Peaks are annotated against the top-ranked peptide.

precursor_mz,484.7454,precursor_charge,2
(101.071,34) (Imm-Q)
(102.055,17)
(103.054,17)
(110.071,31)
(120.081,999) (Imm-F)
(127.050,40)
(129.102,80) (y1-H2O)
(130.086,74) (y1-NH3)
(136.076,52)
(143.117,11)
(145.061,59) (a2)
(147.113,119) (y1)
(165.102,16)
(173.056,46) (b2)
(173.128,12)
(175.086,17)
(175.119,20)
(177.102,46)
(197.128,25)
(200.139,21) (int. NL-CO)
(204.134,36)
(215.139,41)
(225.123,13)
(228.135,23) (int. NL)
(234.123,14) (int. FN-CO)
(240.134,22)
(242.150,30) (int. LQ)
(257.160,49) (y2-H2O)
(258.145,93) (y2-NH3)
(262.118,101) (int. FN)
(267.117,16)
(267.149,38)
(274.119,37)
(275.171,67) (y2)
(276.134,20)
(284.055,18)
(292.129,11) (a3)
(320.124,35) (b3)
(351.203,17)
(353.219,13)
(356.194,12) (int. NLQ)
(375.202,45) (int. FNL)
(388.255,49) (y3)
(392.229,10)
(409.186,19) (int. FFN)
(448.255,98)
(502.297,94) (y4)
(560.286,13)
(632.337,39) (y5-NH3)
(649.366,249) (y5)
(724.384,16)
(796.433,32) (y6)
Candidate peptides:
* DGFFNLQK - very strong, 99%
Modifications: none
Precursor error: -0.1 ppm
Precursor neutral mass: 967.476 Da

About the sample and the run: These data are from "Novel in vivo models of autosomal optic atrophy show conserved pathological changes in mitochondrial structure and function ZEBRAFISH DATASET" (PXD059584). The sample was obtained from Danio rerio. Digestion of the proteins employed trypsin. Note that the instrument was Q Exactive. Fragments with a clear isotope pattern were recalculated as singly charged ions.